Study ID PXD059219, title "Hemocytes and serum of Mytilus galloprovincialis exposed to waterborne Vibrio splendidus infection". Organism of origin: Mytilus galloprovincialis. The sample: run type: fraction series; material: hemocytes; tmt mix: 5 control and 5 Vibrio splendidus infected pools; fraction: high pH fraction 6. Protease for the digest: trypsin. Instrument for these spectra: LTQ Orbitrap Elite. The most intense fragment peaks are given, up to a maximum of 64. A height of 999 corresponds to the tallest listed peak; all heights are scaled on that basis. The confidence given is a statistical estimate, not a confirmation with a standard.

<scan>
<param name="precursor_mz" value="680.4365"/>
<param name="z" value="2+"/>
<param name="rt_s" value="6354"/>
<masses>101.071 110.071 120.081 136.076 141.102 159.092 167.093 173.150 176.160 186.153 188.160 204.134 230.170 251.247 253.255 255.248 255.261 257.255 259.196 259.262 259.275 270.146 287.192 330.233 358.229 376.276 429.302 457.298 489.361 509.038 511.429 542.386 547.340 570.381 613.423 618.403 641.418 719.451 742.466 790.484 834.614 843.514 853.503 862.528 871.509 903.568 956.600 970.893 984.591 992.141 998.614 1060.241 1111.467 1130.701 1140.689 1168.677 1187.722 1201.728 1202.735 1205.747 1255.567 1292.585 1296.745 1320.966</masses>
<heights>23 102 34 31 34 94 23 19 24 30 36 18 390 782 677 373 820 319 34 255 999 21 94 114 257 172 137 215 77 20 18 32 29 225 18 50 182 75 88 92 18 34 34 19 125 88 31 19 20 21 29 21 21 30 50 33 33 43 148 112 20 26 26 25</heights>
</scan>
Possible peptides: {"[TMT6plex]-GAVLATELK[TMT6plex]": "very strong, 99%"}
PTMs: a TMT 6/10/11-plex tag on the N-terminus and a TMT 6/10/11-plex tag on K9 | Chemical formula: C56[13C]8H112N12[15N]2O17 | Monoisotopic mass: 1358.8539 Da | Error: +3.3 ppm | Matched intensity: 32% | From protein: Eukaryotic translation initiation factor 3 subunit D (MGAL_10B036759, A0A8B6EC57) | Species: Mytilus galloprovincialis | Neutral mass: 1358.858 Da | Order not fixed by the main ion series: none
Fragment assignments: 230.17: cleaved tag | 259.20: a1 | 287.19: b1 | 330.23: a2 | 358.23: b2 | 376.28: y1 | 429.30: a3 | 457.30: b3 | 489.36: y2 | 542.39: a4 | 570.38: b4 | 613.42: a5 | 618.40: y3 | 641.42: b5 | 719.45: y4 | 742.47: b6 | 790.48: y5 | 843.51: a7 | 853.50: b7-H2O | 871.51: b7 | 903.57: y6 | 956.60: a8 | 984.59: b8